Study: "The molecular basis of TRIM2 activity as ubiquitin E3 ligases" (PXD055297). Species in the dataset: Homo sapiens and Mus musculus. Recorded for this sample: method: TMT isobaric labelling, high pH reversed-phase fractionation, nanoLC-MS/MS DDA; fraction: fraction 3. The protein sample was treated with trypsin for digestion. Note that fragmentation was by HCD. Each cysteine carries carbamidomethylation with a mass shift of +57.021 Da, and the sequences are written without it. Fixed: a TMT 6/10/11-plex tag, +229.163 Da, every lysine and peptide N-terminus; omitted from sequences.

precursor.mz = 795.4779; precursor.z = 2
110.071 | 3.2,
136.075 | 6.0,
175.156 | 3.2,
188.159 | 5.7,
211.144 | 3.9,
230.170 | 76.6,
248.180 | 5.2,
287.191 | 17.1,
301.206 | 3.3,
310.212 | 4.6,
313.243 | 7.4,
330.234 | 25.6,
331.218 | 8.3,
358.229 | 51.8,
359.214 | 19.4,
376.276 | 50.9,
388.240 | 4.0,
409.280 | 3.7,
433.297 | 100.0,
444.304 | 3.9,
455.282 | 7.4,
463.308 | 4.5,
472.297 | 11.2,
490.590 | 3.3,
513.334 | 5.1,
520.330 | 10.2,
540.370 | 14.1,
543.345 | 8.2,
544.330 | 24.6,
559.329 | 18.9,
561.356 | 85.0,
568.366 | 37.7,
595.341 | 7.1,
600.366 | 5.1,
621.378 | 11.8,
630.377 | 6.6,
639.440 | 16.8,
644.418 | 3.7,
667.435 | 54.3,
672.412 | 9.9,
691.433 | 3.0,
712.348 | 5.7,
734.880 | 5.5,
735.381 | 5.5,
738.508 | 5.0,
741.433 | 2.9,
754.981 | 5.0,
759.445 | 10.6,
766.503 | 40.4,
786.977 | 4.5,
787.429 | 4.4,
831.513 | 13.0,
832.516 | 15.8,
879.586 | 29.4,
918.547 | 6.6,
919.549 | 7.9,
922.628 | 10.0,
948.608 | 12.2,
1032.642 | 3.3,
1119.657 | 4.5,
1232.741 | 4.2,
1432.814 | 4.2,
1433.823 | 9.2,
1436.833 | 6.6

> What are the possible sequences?
ELSLSPITGSK
Conf.: almost certain, 99%

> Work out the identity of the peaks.
376.276: y1 | 463.308: y2 | 520.330: y3 | 621.378: y4 | 831.513: y6 | 918.547: y7 | 359.214: b1 | 472.297: b2 | 559.329: b3 | 672.412: b4 | 759.445: b5 | 741.433: b5-H2O | 331.218: a1 | 444.304: a2 | 644.418: a4 | 230.170: tag ion

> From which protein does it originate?
Protein Wiz (Wiz, O88286, Mus musculus), residues 1366 to 1376.